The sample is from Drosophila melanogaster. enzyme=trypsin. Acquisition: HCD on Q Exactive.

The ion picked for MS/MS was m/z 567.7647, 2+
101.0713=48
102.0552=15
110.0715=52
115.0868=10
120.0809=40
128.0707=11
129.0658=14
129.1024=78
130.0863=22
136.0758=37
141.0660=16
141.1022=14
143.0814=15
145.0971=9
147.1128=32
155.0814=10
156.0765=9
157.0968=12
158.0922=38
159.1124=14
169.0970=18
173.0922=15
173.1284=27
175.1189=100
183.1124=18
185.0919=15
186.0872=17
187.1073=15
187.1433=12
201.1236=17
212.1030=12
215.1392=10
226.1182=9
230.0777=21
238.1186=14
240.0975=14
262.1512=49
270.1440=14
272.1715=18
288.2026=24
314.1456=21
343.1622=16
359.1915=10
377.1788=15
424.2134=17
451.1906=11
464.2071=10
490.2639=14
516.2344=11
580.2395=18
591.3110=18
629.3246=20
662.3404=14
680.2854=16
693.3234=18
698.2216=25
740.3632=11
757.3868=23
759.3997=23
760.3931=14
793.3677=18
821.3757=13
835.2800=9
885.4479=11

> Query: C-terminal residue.
The residue is arginine (R).

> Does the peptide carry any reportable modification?
Yes: oxidation on M8.

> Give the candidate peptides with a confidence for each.
NAQQLEEM(+15.99)R [0.99]

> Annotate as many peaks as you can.
175.1189 is y1; 580.2395 is y4; 693.3234 is y5; 821.3757 is y6; 186.0872 is b2; 314.1456 is b3; 629.3246 is y5-CH4SO; 757.3868 is y6-CH4SO; 885.4479 is y7-CH4SO; 158.0922 is a2; 101.0713 is imm. Q; 102.0552 is imm. E